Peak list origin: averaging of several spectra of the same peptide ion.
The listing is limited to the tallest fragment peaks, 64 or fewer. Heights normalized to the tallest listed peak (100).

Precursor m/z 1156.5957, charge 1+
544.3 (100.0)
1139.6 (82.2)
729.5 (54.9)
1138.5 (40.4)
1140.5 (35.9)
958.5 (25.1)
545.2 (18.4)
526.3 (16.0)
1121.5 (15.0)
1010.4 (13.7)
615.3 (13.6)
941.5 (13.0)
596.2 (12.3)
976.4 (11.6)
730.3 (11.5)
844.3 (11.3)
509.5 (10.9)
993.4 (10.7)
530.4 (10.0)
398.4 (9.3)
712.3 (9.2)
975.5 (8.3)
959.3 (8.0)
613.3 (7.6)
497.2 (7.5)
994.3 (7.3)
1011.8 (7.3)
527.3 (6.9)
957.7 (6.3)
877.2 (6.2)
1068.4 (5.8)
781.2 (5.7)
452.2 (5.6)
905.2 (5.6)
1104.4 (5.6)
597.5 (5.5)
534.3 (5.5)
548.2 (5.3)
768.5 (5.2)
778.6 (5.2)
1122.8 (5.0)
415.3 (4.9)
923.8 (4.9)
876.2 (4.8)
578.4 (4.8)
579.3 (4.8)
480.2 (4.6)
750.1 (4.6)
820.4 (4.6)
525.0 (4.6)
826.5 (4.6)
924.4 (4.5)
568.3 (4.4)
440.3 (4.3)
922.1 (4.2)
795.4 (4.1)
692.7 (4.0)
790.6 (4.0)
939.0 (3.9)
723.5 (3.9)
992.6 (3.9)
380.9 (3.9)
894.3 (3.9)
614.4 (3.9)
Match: VVNDNAPQTAK
Match confidence: confident, 99%
Alternatives: nothing close
Elemental formula: C48H81N15O18
Calculated monoisotopic mass: 1155.5884 Da
Bonds covered: 6 of 10
Organism: Escherichia coli
Order not shown by the fragments: P7-A10
Peak identities: y5-H2O (526.3); y5-H2O 13C (527.3); y5 (544.3); y5 13C (545.2); y6 (615.3); y7 (729.5); b8-H2O (820.4); y8 (844.3); y9 (958.5); b10 (1010.4); prec-H2O (1138.5); prec-NH3 (1139.6)

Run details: The specimen is from Escherichia coli. Fragment ions were generated by CID. Fragments were measured at unit resolution, so match them within 0.5 m/z.